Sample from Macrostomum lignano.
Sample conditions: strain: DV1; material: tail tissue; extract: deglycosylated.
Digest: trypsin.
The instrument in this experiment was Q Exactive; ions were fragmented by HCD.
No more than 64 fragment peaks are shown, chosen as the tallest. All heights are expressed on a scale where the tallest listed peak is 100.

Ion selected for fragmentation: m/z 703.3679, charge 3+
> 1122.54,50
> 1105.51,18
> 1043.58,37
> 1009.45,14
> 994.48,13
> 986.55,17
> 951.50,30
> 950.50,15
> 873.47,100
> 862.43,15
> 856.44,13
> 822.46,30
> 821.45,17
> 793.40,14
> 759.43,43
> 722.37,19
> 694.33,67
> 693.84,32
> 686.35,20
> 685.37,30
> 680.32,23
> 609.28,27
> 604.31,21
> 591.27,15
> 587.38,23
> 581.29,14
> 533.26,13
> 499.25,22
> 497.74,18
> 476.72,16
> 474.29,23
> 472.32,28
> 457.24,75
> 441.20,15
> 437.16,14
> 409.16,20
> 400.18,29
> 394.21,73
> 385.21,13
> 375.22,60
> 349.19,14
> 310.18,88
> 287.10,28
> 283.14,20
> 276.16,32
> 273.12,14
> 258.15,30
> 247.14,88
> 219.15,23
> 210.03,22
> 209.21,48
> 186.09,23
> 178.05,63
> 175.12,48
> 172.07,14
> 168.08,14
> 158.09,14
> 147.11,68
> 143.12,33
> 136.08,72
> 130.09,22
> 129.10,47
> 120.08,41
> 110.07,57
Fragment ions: 873.47 -> y8 | 147.11 -> y1 | 375.22 -> y3 | 110.07 -> immonium H | 1122.54 -> b11 | 129.10 -> y1-H2O | 759.43 -> y7 | 1043.58 -> y10 | 276.16 -> y2 | 258.15 -> y2-H2O | 400.18 -> internal INGD | 287.10 -> internal NGD | 609.28 -> b5 | 474.29 -> y4 | 587.38 -> y5 | 680.32 -> internal PC(+57.02)HTIA | 130.09 -> y1-NH3 | 722.37 -> b6 | 497.74 -> b9++ | 1105.51 -> b11-NH3 | 986.55 -> y9 | 591.27 -> b5-H2O | 862.43 -> b8-H2O | 793.40 -> b7 | 273.12 -> internal ASN | 581.29 -> a5 | 533.26 -> b10++ | 385.21 -> internal GDLV | 994.48 -> b9 | 856.44 -> y8-NH3
Best candidate: IPC(+57.02)HTIASNAGINGDLVVEK 0.99
Modifications: carbamidomethylation on C3 | Elemental formula: C90H150N26O30S | Calculated mass: 2107.0732 Da | Precursor error: +4.1 ppm | Explained intensity: 43% | Backbone bonds with an ion: 13 of 19 | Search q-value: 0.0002 | Order taken from the database: I1-T5, S8-N9, G14-D15